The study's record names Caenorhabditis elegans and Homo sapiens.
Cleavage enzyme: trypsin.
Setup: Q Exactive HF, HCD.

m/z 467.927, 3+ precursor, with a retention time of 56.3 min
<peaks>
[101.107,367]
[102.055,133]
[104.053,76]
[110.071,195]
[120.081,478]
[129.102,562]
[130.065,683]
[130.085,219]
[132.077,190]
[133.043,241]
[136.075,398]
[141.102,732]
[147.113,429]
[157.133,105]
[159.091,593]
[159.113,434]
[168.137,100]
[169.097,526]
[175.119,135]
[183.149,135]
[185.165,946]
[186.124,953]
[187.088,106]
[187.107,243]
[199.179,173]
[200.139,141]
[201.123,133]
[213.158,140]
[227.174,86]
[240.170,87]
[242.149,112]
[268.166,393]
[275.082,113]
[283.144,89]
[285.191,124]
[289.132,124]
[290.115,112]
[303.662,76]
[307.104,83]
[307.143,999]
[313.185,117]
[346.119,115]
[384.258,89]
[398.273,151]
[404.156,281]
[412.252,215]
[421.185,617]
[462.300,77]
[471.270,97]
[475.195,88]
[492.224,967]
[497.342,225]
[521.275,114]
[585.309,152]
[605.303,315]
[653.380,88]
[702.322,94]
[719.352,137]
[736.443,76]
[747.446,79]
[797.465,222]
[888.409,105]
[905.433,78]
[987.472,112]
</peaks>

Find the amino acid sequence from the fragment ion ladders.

Given a precursor m/z of 467.927 and a charge of 3+, the neutral mass equals 1400.759 Da.

y-ion series, C-terminus onward, starting at 19.018 (water plus a proton):
y1 147.113: +128.095 = K
y2 307.143: +160.030 = C(+57.02)
y3 421.185: +114.042 = N
y4 492.224: +71.039 = A
y5 605.303: +113.079 = L/I
y6 719.352: +114.049 = N
y7 905.433: +186.081 = W
Remainder from the last y ion to MH+: 496.33 = a gap of unknown composition

b ions: N-terminus first, starting mass one proton (1.007):
b2 213.158: +212.151 = a gap, perhaps L/I + V
b3 398.273: +185.115 = K(+57.02)
b4 497.342: +99.069 = V
b6 797.465: +300.123 = a gap, perhaps H + Y, or N + W

So far the sequence reads <gap 212.151>K(cam)VWNLANC(cam)K, with masses in place of the unread parts. I and L are not distinguished.

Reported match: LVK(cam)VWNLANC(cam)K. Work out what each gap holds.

- LV: calculated 212.152, observed 212.151
Its calculated mass is 1400.760 Da, and the precursor gives 1400.759.

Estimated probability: 85%
Peaks accounted for: {"immonium K": 101.107, "y1-18": 129.102, "y1-17": 130.085, "immonium C(cam)": 133.043, "y1": 147.113, "immonium W": 159.091, "a2": 185.165, "b2": 213.158, "b4-18^2+": 240.170, "internal NC(cam)": 275.082, "internal VK(cam)": 285.191, "y2-18": 289.132, "y2-17": 290.115, "y2": 307.143, "internal ANC(cam)": 346.119, "internal VK(cam)V": 384.258, "b3": 398.273, "y3-17": 404.156, "y3": 421.185, "internal K(cam)VW": 471.270, "y4-17": 475.195, "y4": 492.224, "b4": 497.342, "internal K(cam)VWN": 585.309, "y5": 605.303, "y6-17": 702.322, "y6": 719.352, "b6": 797.465, "y7-17": 888.409, "y7": 905.433, "y8-17": 987.472}